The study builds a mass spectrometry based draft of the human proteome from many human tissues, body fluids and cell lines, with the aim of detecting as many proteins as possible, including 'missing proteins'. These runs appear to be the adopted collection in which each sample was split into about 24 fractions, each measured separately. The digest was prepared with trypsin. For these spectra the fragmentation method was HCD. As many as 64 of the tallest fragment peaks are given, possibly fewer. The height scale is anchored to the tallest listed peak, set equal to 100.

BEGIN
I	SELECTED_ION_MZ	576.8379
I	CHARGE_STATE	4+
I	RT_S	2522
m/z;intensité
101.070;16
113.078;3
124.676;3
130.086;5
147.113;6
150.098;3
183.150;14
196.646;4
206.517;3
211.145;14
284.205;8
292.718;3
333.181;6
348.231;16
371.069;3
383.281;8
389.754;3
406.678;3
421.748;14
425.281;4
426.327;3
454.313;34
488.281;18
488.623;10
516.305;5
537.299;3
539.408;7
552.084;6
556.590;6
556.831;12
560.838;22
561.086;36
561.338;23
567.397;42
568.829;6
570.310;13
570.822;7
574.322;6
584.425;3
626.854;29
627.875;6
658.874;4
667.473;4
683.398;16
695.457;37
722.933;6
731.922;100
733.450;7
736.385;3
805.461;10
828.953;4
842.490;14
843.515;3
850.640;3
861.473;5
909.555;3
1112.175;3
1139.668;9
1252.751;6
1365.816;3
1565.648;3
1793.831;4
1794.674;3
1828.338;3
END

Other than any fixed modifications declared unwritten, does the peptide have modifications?
Yes, it is modified: oxidation on M7.

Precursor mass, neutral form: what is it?
Using (m/z − 1.00728) × 4, the mass is 2303.322 Da.

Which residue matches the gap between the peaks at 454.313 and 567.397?
The interval measures 113.084 and matches leucine or isoleucine (L/I), residue mass 113.084.

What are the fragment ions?
imm(Q) = 101.070; y1-NH3 = 130.086; y1 = 147.113; internal PL-CO = 183.150; internal PL = 211.145; b5++ = 284.205; y3 = 333.181; b6++ = 348.231; b3 = 383.281; b7++ = 421.748; b4 = 454.313; y13+++ = 488.281; y14+++ = 537.299; precursor-CH4SO++++ = 560.838; precursor-CH4SO++++ isotope = 561.086; precursor-CH4SO++++ 2nd isotope = 561.338; b5 = 567.397; y10++ = 570.310; y11++ = 626.854; y12++ = 683.398; b6 = 695.457; y13++ = 731.922; b7 = 842.490

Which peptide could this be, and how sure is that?
RLIALQM[+15.9949]PLLTEGIRIHGEK [confident]

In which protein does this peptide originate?
Dedicator of cytokinesis protein 5 (DOCK5, Q9H7D0), residues 1591 to 1610.